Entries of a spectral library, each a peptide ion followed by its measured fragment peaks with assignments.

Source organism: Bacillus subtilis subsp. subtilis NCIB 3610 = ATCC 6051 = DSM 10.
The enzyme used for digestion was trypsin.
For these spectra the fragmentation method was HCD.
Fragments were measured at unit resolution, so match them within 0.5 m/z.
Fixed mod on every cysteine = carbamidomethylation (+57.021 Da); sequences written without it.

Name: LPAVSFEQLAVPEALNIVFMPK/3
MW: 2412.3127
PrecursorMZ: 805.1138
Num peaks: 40
227.07 25 y2-NH3
228.08 8
244.21 41 y2
298.18 30
372.87 8 b7^2
375.11 13 y3
411.14 9
436.97 23
493.17 14 b9^2
493.93 21
522.20 12 y4
523.24 7
525.29 12
529.02 18
621.23 21 y5
622.38 10 y5 iso1
630.26 100 y11^2
638.31 13
676.20 7
744.33 10 b7
759.38 7
761.27 9
787.32 8
848.34 12 y7
849.34 7 y7 iso1
872.40 47 b8
873.58 40
943.37 11
944.35 8
961.52 8 y8
985.44 17 b9
986.38 12 b9 iso1
1032.51 14 y9
1033.53 10 y9 iso1
1056.50 21 b10
1057.81 27
1155.63 13 b11
1156.61 12 b11 iso1
1161.44 8 y10
1162.42 7
Confidence: 99%

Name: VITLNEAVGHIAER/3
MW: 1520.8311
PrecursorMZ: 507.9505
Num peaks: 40
213.18 39 b2
214.15 19
215.16 26
242.14 17
244.17 41
251.15 27
296.13 16 b3-H2O
315.19 23
322.20 16
366.21 22 y10^3
367.18 20
375.26 42 y3
382.88 16
395.18 36
419.29 18
423.11 18
426.79 23 y8^2
437.06 29
480.17 26
488.26 34 y4
490.15 47
491.23 35
498.76 40
499.46 21
530.22 17
548.43 69 y10^2
604.44 48
605.30 17
625.28 22 y5
655.45 100 y12^2
660.32 54
682.28 77 y6
683.32 22 y6 iso1
711.92 24 y13^2
773.27 28
781.37 41 y7
852.48 44 y8
853.45 15 y8 iso1
981.56 21 y9
1095.51 23 y10
Confidence: 99%

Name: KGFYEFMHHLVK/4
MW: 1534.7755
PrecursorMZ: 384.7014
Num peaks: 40
203.09 43
228.00 22
231.08 33
234.67 19
245.23 17
246.27 41 y2
247.15 20
249.08 16
251.19 41
275.16 18
284.35 40
293.25 16
315.15 23 b3-H2O
316.21 30
317.29 47 y5^2
333.18 51 b3
341.16 15 y3-H2O
349.21 15
350.14 18
367.16 19
368.12 18
370.17 21
388.18 17
399.22 17
406.14 16
416.19 22
451.20 17
456.12 22 y7^2
456.72 17
468.13 21
490.29 17
491.27 17
496.18 100 b4 or y4
497.27 28
511.60 23
530.22 18
633.32 40 y5
634.29 15 y5 iso1
664.07 21
671.24 21
Confidence: 99%